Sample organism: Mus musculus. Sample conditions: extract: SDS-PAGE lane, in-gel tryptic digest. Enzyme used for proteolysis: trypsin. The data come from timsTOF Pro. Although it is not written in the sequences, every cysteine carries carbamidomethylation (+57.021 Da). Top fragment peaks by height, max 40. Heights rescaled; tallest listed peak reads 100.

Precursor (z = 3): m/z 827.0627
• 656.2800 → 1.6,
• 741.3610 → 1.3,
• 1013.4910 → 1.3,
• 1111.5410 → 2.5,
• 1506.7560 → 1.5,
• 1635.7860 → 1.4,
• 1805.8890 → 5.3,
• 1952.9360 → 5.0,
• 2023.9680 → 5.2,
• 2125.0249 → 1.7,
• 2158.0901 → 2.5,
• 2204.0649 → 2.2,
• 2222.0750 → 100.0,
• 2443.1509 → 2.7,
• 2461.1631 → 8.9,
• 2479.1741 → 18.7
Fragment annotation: 1506.76 (y14+) | 1635.79 (y15+) | 1805.89 (y17+) | 1952.94 (y18+) | 2023.97 (y19+) | 2125.02 (y20+) | 2222.08 (y21+) | 1111.54 (y21++) | 741.36 (y21+++) | 2204.06 (y21-H2O+) | 656.28 (b6-H2O+) | 2479.17 (parent+)
Candidates, best first:
* EQPTAM[Oxidation]GLESEDTDKLLGDASQK (prob. 0.90)
Mods: oxidation on M6; Chemical formula: C101H167N27O43S; Monoisotopic mass: 2478.1432 Da; Precursor error: +9.3 ppm; Matched intensity: 90%; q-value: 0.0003; Protein: mRNA-decapping enzyme 1A (Dcp1a, Q91YD3); Protein positions: 250-272; Species: Mus musculus; Order taken from the database: E1-Q2, G7-L8, S10-K23